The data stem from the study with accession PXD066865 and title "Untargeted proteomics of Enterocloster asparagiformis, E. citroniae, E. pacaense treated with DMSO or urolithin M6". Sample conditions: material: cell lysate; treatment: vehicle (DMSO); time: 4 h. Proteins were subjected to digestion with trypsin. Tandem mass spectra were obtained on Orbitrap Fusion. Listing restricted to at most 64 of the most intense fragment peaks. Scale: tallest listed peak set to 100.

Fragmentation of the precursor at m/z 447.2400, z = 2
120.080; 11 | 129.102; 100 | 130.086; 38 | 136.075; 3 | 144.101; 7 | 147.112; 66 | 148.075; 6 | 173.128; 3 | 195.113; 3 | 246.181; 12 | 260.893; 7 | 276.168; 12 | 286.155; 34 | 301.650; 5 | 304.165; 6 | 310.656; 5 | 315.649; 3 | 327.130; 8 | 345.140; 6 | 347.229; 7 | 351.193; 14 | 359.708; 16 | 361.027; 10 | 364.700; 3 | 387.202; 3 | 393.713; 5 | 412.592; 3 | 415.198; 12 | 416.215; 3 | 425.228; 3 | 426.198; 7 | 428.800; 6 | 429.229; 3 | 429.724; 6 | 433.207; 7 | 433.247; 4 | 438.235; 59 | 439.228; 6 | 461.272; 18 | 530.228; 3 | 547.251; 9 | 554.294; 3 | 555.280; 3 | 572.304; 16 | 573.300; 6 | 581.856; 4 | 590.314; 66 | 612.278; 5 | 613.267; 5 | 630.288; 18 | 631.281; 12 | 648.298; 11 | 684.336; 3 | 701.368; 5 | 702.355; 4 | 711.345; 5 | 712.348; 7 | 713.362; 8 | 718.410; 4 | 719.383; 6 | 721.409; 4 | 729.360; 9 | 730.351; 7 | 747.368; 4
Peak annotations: imm F at 120.080, y1-H2O at 129.102, y1-NH3 at 130.086, y1 at 147.112, a1 at 148.075, y2 at 246.181, a2 at 276.168, b2-H2O at 286.155, b2 at 304.165, b5-H2O++ at 315.649, internal ENT-H2O at 327.130, internal ENT at 345.140, y3 at 347.229, y6-NH3++ at 351.193, y6++ at 359.708, b3-H2O at 415.198, b3 at 433.207, p-H2O++ at 438.235, y4 at 461.272, b4-NH3 at 530.228, b4 at 547.251, y5-H2O at 572.304, y5 at 590.314, b5-H2O at 630.288, b5 at 648.298, y6 at 718.410, b6-H2O at 729.360, b6 at 747.368
Possible peptides:
1. [+27.9949]-FKENTVK (confidence 0.85)
Modified residues: formylation on the N-terminus; Molecular formula: C40H64N10O13; Calculated monoisotopic mass: 892.4654 Da; Error: +0.0 ppm; Matched intensity: 76%; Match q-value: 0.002; Precursor neutral mass: 892.465 Da; Order not shown by the fragments: none